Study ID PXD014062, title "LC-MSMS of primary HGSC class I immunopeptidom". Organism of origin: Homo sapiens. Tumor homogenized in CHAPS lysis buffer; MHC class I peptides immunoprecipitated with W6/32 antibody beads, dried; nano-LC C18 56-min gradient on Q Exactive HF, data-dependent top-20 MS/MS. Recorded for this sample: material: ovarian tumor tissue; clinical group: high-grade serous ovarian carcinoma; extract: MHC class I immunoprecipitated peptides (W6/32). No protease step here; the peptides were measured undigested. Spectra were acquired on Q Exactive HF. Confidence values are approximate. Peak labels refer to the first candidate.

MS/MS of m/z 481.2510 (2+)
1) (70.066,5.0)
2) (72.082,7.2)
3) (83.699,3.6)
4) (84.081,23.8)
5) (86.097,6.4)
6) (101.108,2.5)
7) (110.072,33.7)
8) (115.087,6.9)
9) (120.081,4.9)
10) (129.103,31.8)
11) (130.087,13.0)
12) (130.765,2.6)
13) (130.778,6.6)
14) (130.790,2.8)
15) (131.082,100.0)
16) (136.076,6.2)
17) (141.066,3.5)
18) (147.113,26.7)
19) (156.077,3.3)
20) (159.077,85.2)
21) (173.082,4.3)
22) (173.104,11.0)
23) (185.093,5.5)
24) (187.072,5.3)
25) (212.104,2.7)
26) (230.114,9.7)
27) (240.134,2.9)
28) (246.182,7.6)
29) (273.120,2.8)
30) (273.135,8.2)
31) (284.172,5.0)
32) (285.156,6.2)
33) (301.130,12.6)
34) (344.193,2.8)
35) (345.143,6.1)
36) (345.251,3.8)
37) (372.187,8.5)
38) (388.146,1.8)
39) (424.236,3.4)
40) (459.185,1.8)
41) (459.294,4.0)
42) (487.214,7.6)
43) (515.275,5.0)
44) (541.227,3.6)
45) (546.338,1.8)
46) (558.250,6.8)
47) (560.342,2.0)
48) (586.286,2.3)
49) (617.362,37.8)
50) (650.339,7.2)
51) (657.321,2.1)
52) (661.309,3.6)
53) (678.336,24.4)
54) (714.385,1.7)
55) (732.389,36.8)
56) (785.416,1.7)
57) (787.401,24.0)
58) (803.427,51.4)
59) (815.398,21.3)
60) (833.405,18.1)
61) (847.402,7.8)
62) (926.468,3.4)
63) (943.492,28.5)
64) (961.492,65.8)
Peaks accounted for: 147.113 -> y1 +K, 246.182 -> y2 +V, 345.251 -> y3 +V, 459.294 -> y4 +N, 560.342 -> y5 +T, 617.362 -> y6 +G, 732.389 -> y7 +D, 803.427 -> y8 +A, 159.077 -> b2 +SA, 230.114 -> b3 +A, 345.143 -> b4 +D, 815.398 -> b9, 129.103 -> y1-H2O, 130.087 -> y1-NH3, 714.385 -> y7-H2O, 785.416 -> y8-H2O, 141.066 -> b2-H2O, 212.104 -> b3-H2O, 131.082 -> a2, 787.401 -> a9, 961.492 -> p, 187.072 -> internal AD, 273.120 -> internal GTN, 372.187 -> internal GTNV, 388.146 -> internal DGTN, 72.082 -> Imm-V, 84.081 -> Imm-K-NH3, 101.108 -> Imm-K
Shortlist:
* SAADGTNVVK, probability 99%
Formula: C39H68N12O16; Precursor error: -0.2 ppm; Bond coverage: 8 of 9; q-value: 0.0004